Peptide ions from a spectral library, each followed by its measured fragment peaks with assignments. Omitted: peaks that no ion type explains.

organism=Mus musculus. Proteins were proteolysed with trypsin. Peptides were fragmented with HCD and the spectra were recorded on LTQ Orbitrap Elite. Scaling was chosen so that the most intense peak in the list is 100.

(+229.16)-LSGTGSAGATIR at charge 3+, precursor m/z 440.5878
```text
• (141.07, 8) int. GT-H2O
• (145.06, 5) int. SG
• (158.09, 10) y1-NH3+
• (159.08, 6) int. GT
• (175.12, 46) y1+
• (187.14, 21) int. TI-CO
• (200.10, 4) int. AGA
• (212.10, 8) int. GAT-H2O
• (215.14, 7) int. TI
• (230.11, 15) int. GAT
• (230.17, 38) whole tag
• (271.18, 16) y2-NH3+
• (288.20, 10) y2+
• (315.26, 21) a1+
• (343.25, 43) b1+
• (371.24, 3) y3-H2O+
• (372.22, 7) y3-NH3+
• (389.25, 24) y3+
• (402.29, 6) a2+
• (412.28, 8) b2-H2O+
• (430.29, 40) b2+
• (459.32, 7) a3+
• (460.29, 22) y4+
• (469.30, 6) b3-H2O+
• (487.31, 49) b3+
• (499.30, 7) y5-H2O+
• (500.28, 5) y5-NH3+
• (517.31, 100) y5+
• (560.36, 21) a4+
• (570.35, 17) b4-H2O+
• (588.35, 56) b4+
• (617.38, 5) a5+
• (627.37, 6) b5-H2O+
• (645.38, 41) b5+
• (675.38, 8) y7+
• (704.42, 13) a6+
• (714.40, 33) b6-H2O+
• (732.41, 18) b6+
```
Probability correct: 99%

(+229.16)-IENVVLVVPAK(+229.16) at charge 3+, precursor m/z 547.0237
```text
• (141.10, 4) int. PA-CO
• (169.10, 3) int. PA
• (185.16, 5) int. VL-CO
• (213.16, 5) int. VL
• (230.17, 36) whole tag
• (272.69, 22) y3++
• (315.26, 7) a1+
• (343.25, 17) b1+
• (376.28, 50) y1+
• (447.31, 27) y2+
• (472.30, 11) b2+
• (526.36, 2) y3-H2O+
• (544.37, 100) y3+
• (586.34, 47) b3+
• (643.43, 11) y4+
• (657.41, 18) a4+
• (685.41, 86) b4+
• (756.48, 5) a5+
• (784.48, 81) b5+
• (869.57, 3) a6+
• (897.56, 41) b6+
• (996.63, 6) b7+
```
Probability correct: 99%

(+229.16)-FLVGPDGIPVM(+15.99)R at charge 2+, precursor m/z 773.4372
```text
• (158.09, 5) y1-NH3+
• (175.12, 23) y1+
• (230.17, 100) whole tag
• (258.16, 6) y2-CH4SO+
• (270.11, 9) int. GPD
• (349.24, 26) a1+
• (377.24, 64) b1+
• (454.28, 15) y4-CH4SO+
• (462.33, 16) a2+
• (490.32, 49) b2+
• (561.40, 9) a3+
• (589.39, 33) b3+
• (624.38, 66) y6-CH4SO+
• (646.41, 16) b4+
• (741.44, 23) parent-CH4SO++
• (836.46, 5) y8-CH4SO+
• (858.50, 20) b6+
• (893.48, 19) y9-CH4SO+
• (915.52, 22) b7+
• (992.55, 14) y10-CH4SO+
• (1000.61, 12) a8+
• (1028.60, 16) b8+
• (1105.63, 14) y11-CH4SO+
```
Probability correct: 99%